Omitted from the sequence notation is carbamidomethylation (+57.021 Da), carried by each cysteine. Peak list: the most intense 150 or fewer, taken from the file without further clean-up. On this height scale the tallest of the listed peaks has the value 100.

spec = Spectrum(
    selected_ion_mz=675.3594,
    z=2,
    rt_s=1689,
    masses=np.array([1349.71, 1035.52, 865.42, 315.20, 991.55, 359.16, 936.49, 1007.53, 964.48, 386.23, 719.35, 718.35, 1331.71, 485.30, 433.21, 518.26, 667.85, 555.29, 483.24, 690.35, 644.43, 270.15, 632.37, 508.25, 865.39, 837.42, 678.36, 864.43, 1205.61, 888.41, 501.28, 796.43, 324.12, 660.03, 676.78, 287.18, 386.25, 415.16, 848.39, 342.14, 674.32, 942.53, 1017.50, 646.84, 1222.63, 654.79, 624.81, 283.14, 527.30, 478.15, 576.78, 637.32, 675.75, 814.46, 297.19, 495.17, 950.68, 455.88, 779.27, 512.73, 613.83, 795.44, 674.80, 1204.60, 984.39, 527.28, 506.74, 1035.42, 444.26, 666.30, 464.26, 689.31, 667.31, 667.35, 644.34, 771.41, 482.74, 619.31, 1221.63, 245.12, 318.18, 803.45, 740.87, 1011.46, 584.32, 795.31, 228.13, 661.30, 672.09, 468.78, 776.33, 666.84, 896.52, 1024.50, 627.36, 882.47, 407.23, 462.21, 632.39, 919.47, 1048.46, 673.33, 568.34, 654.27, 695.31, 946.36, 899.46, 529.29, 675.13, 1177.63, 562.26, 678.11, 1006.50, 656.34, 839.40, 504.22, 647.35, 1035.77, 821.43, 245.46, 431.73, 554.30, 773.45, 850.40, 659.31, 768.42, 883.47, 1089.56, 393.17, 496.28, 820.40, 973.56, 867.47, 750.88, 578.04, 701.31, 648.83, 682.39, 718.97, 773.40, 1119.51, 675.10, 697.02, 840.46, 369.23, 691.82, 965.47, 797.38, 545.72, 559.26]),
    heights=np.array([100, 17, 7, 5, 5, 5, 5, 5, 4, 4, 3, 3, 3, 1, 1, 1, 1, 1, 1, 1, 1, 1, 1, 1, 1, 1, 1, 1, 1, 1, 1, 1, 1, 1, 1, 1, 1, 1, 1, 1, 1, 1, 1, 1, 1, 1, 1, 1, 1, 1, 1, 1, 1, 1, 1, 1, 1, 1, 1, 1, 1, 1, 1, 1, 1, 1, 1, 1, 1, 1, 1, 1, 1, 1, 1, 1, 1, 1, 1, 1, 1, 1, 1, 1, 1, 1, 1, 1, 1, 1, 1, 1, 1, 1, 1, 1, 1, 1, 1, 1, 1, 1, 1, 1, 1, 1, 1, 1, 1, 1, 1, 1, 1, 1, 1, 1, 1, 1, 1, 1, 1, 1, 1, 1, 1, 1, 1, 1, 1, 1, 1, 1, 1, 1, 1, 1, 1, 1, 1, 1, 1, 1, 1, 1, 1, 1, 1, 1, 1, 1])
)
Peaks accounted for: 315.20 y3, 386.23 y4, 485.30 y5, 632.37 y6, 795.44 y7, 991.55 y9, 496.28 y9++, 359.16 b3, 555.29 b5, 718.35 b6, 865.42 b7, 433.21 b7++, 964.48 b8, 482.74 b8++, 1035.52 b9, 518.26 b9++, 297.19 y3-H2O, 1089.56 y10-NH3, 342.14 b3-NH3, 701.31 b6-NH3, 848.39 b7-NH3, 1017.50 b9-H2O, 690.35 a6, 837.42 a7, 936.49 a8, 1007.53 a9, 666.84 precursor-NH3++, 1349.71 precursor, 318.18 int(FVA), 667.35 precursor-NH3++ isotope
Best match: RSDPVYFVAPAK, probability 0.99
PTMs: none
Chemical formula: C63H96N16O17
Monoisotopic mass: 1348.7139 Da
Error: -7.2 ppm
Intensity explained: 80%
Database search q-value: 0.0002
Organism: Mus musculus

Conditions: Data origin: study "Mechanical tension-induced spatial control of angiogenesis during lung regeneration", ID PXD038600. organism=Mus musculus. Decellularized lung ECM solubilized in SDS/Tris/DTT, sonicated, cleaned by stacking gel, 200 µg protein reduced, alkylated, trypsin-digested, C18-desalted; LC-MS/MS on Q Exactive HF. Sample details: strain: C57BL/6; material: lung; extract: extracellular matrix. Digest: trypsin. Run on Q Exactive HF.